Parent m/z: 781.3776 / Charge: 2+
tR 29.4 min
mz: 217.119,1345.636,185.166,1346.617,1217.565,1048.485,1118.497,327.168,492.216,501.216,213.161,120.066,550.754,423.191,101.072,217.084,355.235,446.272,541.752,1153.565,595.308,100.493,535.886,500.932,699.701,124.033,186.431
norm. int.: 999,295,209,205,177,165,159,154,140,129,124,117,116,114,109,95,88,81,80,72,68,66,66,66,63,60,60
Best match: RANEDSATSSVVQPT
How sure: good, 90%
Theoretical neutral mass: 1560.7380 Da
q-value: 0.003
Protein match: GYF domain-containing protein (AXG93_1962s1710, A0A176WEG7)
Location: 1833-1847
Species: Marchantia polymorpha
Observed mass: 1560.741 Da
Termini: one end was not made by the enzyme
Residues whose order the peaks leave open: R1-T8, S9-V11
Interpreted peaks: 217.119 -> y_2, 1345.636 -> b_13, 1217.565 -> b_12, 1118.497 -> b_11, 327.168 -> y_3-H2O, 501.216 -> b_10-H2O++, 120.066 -> y_1, 550.754 -> b_11-H2O++, 423.191 -> b_8++, 101.072 -> Q immonium

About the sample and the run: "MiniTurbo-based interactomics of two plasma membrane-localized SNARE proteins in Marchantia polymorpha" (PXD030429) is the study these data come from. The sample was obtained from Marchantia polymorpha. Proteolytic enzyme: trypsin. Acquisition details: instrument Q Exactive, fragmentation HCD.